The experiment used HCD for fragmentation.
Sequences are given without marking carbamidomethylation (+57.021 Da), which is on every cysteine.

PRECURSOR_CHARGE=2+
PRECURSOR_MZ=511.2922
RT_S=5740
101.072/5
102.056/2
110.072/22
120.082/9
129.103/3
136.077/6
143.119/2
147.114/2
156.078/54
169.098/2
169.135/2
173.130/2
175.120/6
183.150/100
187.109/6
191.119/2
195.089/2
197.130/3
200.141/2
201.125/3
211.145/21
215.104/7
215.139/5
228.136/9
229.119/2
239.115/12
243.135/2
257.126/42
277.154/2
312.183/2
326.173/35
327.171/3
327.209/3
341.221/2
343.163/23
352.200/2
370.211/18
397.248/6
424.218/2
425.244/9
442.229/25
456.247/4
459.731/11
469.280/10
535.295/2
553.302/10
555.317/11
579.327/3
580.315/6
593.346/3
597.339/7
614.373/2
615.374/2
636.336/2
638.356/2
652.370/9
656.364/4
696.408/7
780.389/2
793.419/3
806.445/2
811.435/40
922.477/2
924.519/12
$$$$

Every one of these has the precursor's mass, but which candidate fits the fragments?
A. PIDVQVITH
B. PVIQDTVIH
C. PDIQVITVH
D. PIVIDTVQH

Candidate A: PIDVQVITH. The b and y ions that match come to 13 for A, 5 for B, 6 for C and 4 for D.

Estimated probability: 99%
Peak identities:
y1	156.078
y2	257.126
y3	370.211
y4	469.280
y5	597.339
y6	696.408
y7	811.435
y8	924.519
b2	211.145
b3	326.173
b4	425.244
b5	553.302
b6	652.370
y2-H2O	239.115
y3-H2O	352.200
y5-H2O	579.327
y5-NH3	580.315
y7-H2O	793.419
b5-H2O	535.295
a2	183.150
a4	397.248
DV-CO internal	187.109
IT-H2O internal	197.130
VQ-CO internal	200.141
ID-CO internal	201.125
DV internal	215.104
IT internal	215.139
VQ internal	228.136
ID internal	229.119
QVI internal	341.221
DVQ internal	343.163
DVQV internal	442.229
IDVQ internal	456.247
imm(Q)	101.072
imm(H)	110.072